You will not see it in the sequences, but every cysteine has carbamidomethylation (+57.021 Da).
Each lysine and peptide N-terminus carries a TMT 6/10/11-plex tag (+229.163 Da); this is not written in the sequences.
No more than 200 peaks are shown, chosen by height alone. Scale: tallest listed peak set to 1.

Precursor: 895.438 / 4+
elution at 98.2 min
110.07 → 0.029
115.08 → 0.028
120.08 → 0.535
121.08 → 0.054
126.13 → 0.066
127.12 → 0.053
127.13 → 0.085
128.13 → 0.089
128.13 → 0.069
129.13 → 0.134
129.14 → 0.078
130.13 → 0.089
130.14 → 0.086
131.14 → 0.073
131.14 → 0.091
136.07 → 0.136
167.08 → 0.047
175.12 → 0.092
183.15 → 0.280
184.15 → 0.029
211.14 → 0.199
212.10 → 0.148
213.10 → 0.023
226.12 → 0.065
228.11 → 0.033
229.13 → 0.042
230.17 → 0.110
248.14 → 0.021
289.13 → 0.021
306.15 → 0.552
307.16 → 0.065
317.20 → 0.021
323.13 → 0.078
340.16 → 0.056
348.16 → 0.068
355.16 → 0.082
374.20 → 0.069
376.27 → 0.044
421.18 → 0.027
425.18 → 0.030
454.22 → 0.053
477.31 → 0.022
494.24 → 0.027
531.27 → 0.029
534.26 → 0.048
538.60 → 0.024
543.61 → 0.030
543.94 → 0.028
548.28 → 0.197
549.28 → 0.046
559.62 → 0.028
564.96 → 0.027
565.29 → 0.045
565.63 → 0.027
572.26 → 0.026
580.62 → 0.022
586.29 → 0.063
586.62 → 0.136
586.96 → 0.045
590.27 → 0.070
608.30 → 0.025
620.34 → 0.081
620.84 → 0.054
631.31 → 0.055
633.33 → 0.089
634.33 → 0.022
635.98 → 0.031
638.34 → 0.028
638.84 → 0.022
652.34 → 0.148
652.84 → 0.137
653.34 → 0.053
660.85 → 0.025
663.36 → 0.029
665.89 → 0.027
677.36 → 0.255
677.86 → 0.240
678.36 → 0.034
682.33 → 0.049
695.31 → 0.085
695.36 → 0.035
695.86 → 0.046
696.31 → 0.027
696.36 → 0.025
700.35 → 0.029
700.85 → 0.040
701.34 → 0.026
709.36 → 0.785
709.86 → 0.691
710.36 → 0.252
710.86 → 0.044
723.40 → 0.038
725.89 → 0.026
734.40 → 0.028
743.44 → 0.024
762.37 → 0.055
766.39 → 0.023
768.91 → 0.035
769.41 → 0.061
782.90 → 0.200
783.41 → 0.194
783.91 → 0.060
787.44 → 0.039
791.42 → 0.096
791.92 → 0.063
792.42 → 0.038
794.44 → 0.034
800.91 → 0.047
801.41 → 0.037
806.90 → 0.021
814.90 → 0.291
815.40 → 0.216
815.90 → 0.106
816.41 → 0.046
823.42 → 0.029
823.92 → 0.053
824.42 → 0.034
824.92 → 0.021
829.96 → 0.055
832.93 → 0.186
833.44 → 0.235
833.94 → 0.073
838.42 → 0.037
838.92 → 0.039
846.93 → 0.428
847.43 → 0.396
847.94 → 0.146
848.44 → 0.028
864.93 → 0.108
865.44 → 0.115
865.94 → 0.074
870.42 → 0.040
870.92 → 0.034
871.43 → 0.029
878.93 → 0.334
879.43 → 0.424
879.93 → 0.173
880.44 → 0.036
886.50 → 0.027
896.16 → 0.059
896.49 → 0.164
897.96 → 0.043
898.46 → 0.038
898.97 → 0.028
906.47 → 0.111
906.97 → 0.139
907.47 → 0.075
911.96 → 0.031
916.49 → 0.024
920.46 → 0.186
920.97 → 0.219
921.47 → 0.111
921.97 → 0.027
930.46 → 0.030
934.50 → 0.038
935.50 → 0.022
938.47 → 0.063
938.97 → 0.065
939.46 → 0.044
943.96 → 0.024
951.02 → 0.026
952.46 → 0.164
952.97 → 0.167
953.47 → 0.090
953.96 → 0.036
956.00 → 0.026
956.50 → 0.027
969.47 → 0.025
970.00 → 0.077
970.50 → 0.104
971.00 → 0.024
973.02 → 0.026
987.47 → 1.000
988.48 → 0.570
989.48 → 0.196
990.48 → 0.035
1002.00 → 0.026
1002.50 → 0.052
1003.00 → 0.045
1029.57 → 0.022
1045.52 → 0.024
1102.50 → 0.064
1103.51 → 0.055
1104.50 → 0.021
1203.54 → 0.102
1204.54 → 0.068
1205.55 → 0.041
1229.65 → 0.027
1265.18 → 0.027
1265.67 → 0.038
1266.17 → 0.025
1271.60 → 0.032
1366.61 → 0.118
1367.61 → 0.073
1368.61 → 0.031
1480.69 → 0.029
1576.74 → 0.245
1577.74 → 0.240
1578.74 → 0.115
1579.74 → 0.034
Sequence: SSSGM[+15.9949]PIRIENPNQFVPLYTDPQEVLDMR
How sure: very high
Modifications: oxidation on M5 | Monoisotopic mass: 3577.7748 Da | Intensity explained: 62% | Bond coverage: 20 of 28 | From protein: Beta-adducin (Add2, Q9QYB8) | Protein's organism: Mus musculus | Precursor neutral mass: 3577.723 Da | Order taken from the database: S2-G4, P6-R8, I9-E10, P12-N13, P17-L18, P22-Q23
Annotated peaks: 175.12 is y1, 306.15 is y2, 421.18 is y3, 534.26 is y4, 633.33 is y5, 762.37 is y6, 987.47 is y8, 494.24 is y8²⁺, 1102.50 is y9, 1203.54 is y10, 1366.61 is y11, 1576.74 is y13, 317.20 is b1, 548.28 is b4, 695.31 is b5, 531.27 is b8²⁺, 652.34 is b10²⁺, 709.36 is b11²⁺, 814.90 is b13²⁺, 878.93 is b14²⁺, 952.46 is b15²⁺, 1002.00 is b16²⁺, 289.13 is y2-NH3, 969.47 is y8-H2O, 631.31 is b5-CH4SO, 700.35 is b11-H2O²⁺, 700.85 is b11-NH3²⁺, 870.42 is b14-NH3²⁺, 943.96 is b15-NH3²⁺, 879.43 is precursor-CH4SO⁴⁺, 183.15 is internal PI-CO, 211.14 is internal PI, 212.10 is internal NP, 226.12 is internal PQ, 340.16 is internal PNQ, 355.16 is internal PQE, 374.20 is internal PLY, 454.22 is internal IENP, 586.29 is internal PNQFV, 590.27 is internal PLYTD, 682.33 is internal PQEVLD, 723.40 is internal PIRIEN, 120.08 is immonium F, 136.07 is immonium Y, 230.17 is whole tag, 126.13 is tag reporter, 127.12 is tag reporter, 127.13 is tag reporter, 128.13 is tag reporter, 128.13 is tag reporter, 129.13 is tag reporter, 129.14 is tag reporter, 130.13 is tag reporter, 130.14 is tag reporter, 131.14 is tag reporter, 131.14 is tag reporter, 121.08 is immonium F isotope, 184.15 is internal PI-CO isotope, 213.10 is internal NP isotope, 307.16 is y2 isotope, 549.28 is b4 isotope, 634.33 is y5 isotope, 652.84 is b10²⁺ isotope, 653.34 is b10²⁺ 2nd isotope, 696.31 is b5 isotope, 709.86 is b11²⁺ isotope, 710.36 is b11²⁺ 2nd isotope, 710.86 is b11²⁺ 3rd isotope, 815.40 is b13²⁺ isotope, 815.90 is b13²⁺ 2nd isotope, 816.41 is b13²⁺ 3rd isotope, 870.92 is b14-NH3²⁺ isotope, 871.43 is b14-NH3²⁺ 2nd isotope, 952.97 is b15²⁺ isotope, 953.47 is b15²⁺ 2nd isotope, 953.96 is b15²⁺ 3rd isotope, 988.48 is y8 isotope, 989.48 is y8 2nd isotope, 990.48 is y8 3rd isotope, 1002.50 is b16²⁺ isotope, 1003.00 is b16²⁺ 2nd isotope, 1103.51 is y9 isotope, 1104.50 is y9 2nd isotope, 1204.54 is y10 isotope, 1205.55 is y10 2nd isotope, 1367.61 is y11 isotope, 1368.61 is y11 2nd isotope, 1577.74 is y13 isotope, 1578.74 is y13 2nd isotope, 1579.74 is y13 3rd isotope

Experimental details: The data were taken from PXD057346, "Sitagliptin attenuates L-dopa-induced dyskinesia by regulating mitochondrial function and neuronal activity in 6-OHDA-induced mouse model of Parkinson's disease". Sample origin: Mus musculus. The sample: run type: fraction series; material: striatum; mixed conditions: vehicle + L-dopa and sitagliptin + L-dopa; fraction: fraction 05. The proteins were cleaved with trypsin. MS/MS on Orbitrap Exploris 240, fragmentation by HCD.